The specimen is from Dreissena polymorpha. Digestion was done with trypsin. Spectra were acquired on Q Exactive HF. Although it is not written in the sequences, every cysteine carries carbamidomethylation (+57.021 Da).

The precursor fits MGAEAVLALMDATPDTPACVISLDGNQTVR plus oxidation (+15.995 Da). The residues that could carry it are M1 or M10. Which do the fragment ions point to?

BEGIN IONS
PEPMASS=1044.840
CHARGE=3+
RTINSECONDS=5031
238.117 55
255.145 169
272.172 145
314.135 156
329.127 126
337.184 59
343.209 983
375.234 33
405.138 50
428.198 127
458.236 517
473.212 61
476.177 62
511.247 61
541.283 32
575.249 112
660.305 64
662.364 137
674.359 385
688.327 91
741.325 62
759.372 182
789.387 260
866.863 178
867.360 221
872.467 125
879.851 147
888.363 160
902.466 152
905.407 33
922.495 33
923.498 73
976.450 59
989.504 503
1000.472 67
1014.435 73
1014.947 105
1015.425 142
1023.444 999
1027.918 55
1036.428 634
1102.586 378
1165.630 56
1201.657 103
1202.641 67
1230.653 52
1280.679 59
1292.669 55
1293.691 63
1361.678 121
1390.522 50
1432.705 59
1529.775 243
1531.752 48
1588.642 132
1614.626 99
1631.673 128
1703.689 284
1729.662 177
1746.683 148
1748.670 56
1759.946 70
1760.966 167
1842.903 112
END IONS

Site = M1; peptide = M[Oxidation]GAEAVLALMDATPDTPACVISLDGNQTVR. Compatible with b6 at 575.249, b8 at 759.372 and b9 at 872.467: M1. Not compatible: M10.

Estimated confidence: firm, 99%
Annotated peaks: 989.504 is y9, 674.359 is y6, 1102.586 is y10, 789.387 is y7, 1529.775 is y14, 759.372 is b8, 314.135 is int TPD, 902.466 is y8, 428.198 is int PACV, 329.127 is int PAC, 872.467 is b9, 1361.678 is y12, 1842.903 is y17, 575.249 is b6, 1201.657 is y11, 688.327 is b7, 476.177 is b5, 1432.705 is y13, 405.138 is b4, 375.234 is y3, 541.283 is int PACVI